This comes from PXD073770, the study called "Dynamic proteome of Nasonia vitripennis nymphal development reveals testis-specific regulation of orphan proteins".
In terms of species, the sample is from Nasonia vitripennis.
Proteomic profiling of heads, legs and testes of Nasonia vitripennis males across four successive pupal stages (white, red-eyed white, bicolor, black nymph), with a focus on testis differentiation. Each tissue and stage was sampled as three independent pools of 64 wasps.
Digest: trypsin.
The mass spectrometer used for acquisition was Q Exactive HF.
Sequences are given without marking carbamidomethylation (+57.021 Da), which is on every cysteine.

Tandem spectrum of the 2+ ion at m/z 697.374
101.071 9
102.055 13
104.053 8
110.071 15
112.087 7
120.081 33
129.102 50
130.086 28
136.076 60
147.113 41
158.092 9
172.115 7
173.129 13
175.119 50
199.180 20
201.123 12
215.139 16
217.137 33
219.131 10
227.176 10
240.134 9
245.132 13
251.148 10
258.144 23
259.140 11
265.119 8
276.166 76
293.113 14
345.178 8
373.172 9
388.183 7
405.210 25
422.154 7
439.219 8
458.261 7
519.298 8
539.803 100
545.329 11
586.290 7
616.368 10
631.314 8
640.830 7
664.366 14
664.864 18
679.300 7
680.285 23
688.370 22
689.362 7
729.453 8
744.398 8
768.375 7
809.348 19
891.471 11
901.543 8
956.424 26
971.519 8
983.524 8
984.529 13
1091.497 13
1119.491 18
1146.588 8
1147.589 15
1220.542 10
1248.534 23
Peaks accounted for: {"102.055": "immonium E", "112.087": "immonium R-NH3", "120.081": "immonium F", "158.092": "y1-NH3+", "173.129": "a2+", "175.119": "y1+", "201.123": "b2+", "345.178": "a4+", "373.172": "b4+", "519.298": "y4+", "539.803": "y9++", "631.314": "y5-NH3+", "640.830": "y11++", "688.370": "p-H2O++", "744.398": "y6-NH3+", "891.471": "y7-NH3+"}
Candidates:
1. LSDGLFLETSRR [0.99]
PTMs: none
Share of listed intensity explained: 28%
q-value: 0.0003
Taxon: Nasonia vitripennis
Residues the ladder does not order: L5-E8, T9-R11